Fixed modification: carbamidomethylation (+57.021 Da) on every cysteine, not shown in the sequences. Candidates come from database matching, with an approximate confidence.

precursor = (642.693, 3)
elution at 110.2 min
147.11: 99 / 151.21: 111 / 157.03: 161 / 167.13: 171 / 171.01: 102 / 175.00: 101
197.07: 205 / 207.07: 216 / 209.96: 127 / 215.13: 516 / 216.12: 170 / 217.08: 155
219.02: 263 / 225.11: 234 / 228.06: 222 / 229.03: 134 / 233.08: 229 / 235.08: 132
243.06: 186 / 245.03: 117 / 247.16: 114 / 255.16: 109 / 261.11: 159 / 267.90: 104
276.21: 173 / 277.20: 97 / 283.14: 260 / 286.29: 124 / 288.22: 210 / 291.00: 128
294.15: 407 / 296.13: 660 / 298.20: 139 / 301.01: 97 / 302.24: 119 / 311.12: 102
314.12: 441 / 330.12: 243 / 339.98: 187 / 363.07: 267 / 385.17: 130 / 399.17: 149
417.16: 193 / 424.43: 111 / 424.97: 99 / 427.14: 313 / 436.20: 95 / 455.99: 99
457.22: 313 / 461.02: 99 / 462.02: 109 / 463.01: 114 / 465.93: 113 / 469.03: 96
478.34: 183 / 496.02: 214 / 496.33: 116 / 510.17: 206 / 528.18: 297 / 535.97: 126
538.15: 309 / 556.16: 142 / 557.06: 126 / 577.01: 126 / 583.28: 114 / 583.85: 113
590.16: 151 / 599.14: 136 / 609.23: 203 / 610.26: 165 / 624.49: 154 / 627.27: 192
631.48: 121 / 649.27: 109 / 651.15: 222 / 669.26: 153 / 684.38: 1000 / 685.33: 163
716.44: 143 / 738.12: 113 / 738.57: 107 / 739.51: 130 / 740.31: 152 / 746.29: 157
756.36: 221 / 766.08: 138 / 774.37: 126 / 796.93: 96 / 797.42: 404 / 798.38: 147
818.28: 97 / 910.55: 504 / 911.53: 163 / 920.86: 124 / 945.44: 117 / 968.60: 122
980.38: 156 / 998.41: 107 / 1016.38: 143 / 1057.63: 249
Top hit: ELPSEISIFLLGVAYFK
Reliability: 0.99
PTMs: none | Elemental formula: C94H144N18O25 | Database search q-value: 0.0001 | Neutral mass: 1925.057 Da
Assigned peaks: 684.38 = y6 | 215.13 = a2 | 910.55 = y8 | 314.12 = y5 2+ | 294.15 = y2 | 797.42 = y7 | 427.14 = b4 | 457.22 = y3 | 538.15 = b5-H2O | 528.18 = y4 | 1057.63 = y9 | 225.11 = b2-H2O | 756.36 = b7 | 627.27 = y5 | 243.06 = b2 | 911.53 = y8 M+1 | 685.33 = y6 M+1 | 669.26 = b6 | 399.17 = a4 or y7 2+ | 798.38 = y7 M+1 | 556.16 = b5 | 147.11 = y1 | 455.99 = y8 2+

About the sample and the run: Proteolysis: trypsin. The fragments were produced by HCD. The fragment scans are low resolution (about ±0.5 m/z).